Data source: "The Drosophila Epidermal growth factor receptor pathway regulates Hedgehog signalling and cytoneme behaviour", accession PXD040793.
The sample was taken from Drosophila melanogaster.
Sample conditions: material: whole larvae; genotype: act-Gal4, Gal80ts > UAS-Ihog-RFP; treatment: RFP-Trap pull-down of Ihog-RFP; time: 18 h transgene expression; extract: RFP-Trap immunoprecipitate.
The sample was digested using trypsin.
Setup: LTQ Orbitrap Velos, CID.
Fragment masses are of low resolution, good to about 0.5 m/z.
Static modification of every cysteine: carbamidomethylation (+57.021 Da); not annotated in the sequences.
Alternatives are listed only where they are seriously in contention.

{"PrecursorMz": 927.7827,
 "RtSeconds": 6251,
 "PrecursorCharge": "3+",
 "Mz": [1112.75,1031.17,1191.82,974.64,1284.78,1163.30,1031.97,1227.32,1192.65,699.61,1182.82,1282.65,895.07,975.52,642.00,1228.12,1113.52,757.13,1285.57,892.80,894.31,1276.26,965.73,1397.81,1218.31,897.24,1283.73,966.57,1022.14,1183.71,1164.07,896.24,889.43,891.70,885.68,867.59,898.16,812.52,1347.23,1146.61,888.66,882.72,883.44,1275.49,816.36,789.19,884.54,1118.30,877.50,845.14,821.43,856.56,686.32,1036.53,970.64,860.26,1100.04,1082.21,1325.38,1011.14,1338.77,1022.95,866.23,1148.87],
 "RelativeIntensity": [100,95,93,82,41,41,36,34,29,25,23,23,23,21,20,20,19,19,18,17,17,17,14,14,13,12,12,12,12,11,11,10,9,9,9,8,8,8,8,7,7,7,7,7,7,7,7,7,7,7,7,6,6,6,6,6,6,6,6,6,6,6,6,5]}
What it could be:
- VNDAGTYICFQDN(+0.98)GVRPALEHYIK, probability 95%
Modified residues: deamidation on N13 | Formula: C123H185N33O39S | Theoretical neutral mass: 2780.3228 Da | Precursor error: +1.2 ppm | Protein match: Interference hedgehog (ihog, Q9VM64) | Position in protein: 322-345 | Residues the ladder does not order: V1-N2, F10-Q11, G14-R16, P17-K24
Labelled peaks: {"y18++": 1112.75, "y17++": 1031.17, "y20++": 1191.82, "y16++": 974.64, "y22++": 1284.78, "y19++": 1163.30, "y21++": 1227.32, "y12++": 699.61, "y11": 1282.65, "y11++": 642.00, "y13++": 757.13, "y15++": 894.31, "y12": 1397.81, "y21-H2O++": 1218.31, "y11 isotope": 1283.73, "y17-H2O++": 1022.14, "y15-H2O++": 885.68, "b8-H2O": 816.36, "y8": 970.64}